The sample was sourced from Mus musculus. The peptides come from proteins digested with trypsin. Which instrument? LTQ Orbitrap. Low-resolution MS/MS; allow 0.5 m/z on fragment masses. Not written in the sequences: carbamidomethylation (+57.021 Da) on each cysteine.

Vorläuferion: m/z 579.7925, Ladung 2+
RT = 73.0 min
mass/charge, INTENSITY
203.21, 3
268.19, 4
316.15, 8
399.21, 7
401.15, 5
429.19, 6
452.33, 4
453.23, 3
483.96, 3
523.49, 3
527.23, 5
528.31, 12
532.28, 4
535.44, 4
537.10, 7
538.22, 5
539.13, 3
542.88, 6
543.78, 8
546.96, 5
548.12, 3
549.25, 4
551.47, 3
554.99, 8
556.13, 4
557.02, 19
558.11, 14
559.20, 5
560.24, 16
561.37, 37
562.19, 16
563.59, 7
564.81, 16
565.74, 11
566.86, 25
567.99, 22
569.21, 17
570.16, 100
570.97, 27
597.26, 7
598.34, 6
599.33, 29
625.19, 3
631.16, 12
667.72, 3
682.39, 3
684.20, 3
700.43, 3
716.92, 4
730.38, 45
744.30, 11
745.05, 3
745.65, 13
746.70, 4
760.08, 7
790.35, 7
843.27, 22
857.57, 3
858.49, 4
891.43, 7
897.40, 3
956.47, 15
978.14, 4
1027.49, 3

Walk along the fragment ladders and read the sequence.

With m/z 579.7925 and charge 2+, the precursor has a neutral mass of 1157.570 Da.

y ions, from the C-terminus, starting at water plus a proton (19.018):
y 268.19: +249.17 = residues left unassigned
y 399.21: +131.02 = M
y 528.31: +129.10 = E
y 599.33: +71.02 = A
y 730.38: +131.05 = M
y 843.27: +112.89 = L/I
y 956.47: +113.20 = L/I
y 1027.49: +71.02 = A
Final y -> MH+: 131.09 = M

The b ladder begins at 1.007 (a proton) and is read from the N-terminus:
b2 203.21: +202.20 = a mass that would fit A + M, or D + S, or T + T
b3 316.15: +112.94 = L/I
b4 429.19: +113.04 = L/I
b5 560.24: +131.05 = M
b6 631.16: +70.92 = A
b8 891.43: +260.27 = a mass that would fit E + M, or F + L/I, or L/I + M(+15.99), or P + Y
MH+ - H2O - last b ion: 249.14 = residues left unassigned

From these steps alone: MALLMAEM[gap 249.17]. L is written for L/I.

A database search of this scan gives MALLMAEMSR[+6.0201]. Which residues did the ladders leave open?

SR[+6.0201] accounts for the 249.17 gap (calc. 249.153).
Its calculated mass is 1157.570 Da, and the precursor gives 1157.570.

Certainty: very high, 99%
Annotation:
m/z 203.21: b2
m/z 268.19: y2
m/z 316.15: b3
m/z 399.21: y3
m/z 401.15: a4
m/z 429.19: b4
m/z 528.31: y4
m/z 532.28: a5
m/z 560.24: b5
m/z 599.33: y5
m/z 631.16: b6
m/z 730.38: y6
m/z 843.27: y7
m/z 891.43: b8
m/z 956.47: y8
m/z 1027.49: y9